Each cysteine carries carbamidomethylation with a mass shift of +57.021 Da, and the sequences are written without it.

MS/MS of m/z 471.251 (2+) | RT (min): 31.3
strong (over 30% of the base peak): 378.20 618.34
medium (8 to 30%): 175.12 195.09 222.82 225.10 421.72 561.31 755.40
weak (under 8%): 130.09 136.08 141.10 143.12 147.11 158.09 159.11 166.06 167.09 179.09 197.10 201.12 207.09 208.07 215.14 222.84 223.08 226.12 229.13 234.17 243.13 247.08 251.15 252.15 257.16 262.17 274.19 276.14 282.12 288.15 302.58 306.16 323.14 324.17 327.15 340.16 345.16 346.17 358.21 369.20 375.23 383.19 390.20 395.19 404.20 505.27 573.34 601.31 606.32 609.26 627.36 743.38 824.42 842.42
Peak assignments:
y1+	175.12
y2+	274.19
y3+	375.23
y4+	561.31
y5+	618.34
y6+	755.40
y6++	378.20
y7+	842.42
y7++	421.72
b3+	324.17
y1-NH3+	158.09
y2-NH3+	257.16
y3-NH3+	358.21
y5-NH3+	601.31
y6-H2O++	369.20
y7-H2O+	824.42
b3-H2O+	306.16
a2+	159.11
int(HG-CO)	167.09
int(HG)	195.09
int(SH-CO)	197.10
int(TV)	201.12
int(SH-H2O)	207.09
int(SH)	225.10
int(SHG)	282.12
int(GWT-H2O)	327.15
int(GWT)	345.16
ID: VSHGWTVR (high)
Modifications: none
Elemental formula: C42H64N14O11
Monoisotopic mass: 940.4879 Da
Protein: Endo-1,3,1,4-beta-D-glucanase (KK1_004469, A0A151STR4)
Protein's organism: Cajanus cajan
Neutral mass: 940.487 Da

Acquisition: The origin of the sample is Cajanus cajan. Conditions of this sample: material: leaf. Proteins were proteolysed with trypsin. The instrument was Q Exactive HF.